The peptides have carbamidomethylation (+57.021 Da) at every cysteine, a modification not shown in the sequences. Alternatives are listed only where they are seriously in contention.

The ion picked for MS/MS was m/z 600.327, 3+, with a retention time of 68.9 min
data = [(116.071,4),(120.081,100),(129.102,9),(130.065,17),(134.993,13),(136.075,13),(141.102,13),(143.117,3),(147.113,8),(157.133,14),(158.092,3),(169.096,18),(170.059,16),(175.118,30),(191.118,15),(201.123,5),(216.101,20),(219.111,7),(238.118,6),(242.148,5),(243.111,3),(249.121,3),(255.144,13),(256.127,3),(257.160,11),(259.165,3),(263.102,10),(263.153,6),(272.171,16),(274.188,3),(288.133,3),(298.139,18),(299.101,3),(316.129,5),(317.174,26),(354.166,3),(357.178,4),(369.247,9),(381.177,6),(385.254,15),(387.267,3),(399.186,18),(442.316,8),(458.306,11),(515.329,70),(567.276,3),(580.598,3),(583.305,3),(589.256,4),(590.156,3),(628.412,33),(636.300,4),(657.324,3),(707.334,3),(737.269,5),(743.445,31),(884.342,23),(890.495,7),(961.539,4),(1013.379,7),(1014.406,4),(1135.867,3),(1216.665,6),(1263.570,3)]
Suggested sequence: IAPAETPASAFDIGAIVR
Estimated probability: 0.99
PTMs: none | Formula: C81H131N21O25 | Protein match: DUF2764 domain-containing protein (HMPREF9195_00222, A0AA87NRQ1) | Protein positions: 90-107 | Precursor neutral mass: 1797.959 Da
Assigned peaks: 120.081: imm F; 141.102: int. AP-CO; 157.133: a2+; 158.092: y1-NH3+; 169.096: int. AP; 175.118: y1+; 191.118: int. AF-CO; 219.111: int. AF; 238.118: int. PAS-H2O; 242.148: int. IGA; 256.127: int. PAS; 257.160: y2-NH3+; 263.102: int. FD; 274.188: y2+; 298.139: int. PAE; 357.178: int. TPAS; 387.267: y3+; 399.186: int. PAET; 458.306: y4+; 515.329: y5+; 567.276: int. PAETPA; 583.305: b6+; 589.256: int. PASAFD; 628.412: y6+; 743.445: y7+; 890.495: y8+; 961.539: y9+; 1216.665: y12+

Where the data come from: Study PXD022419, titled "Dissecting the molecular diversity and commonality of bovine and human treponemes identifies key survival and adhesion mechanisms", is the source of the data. Recorded for this sample: material: cell pellet. Proteolysis was carried out with trypsin. Instrument used: Q Exactive.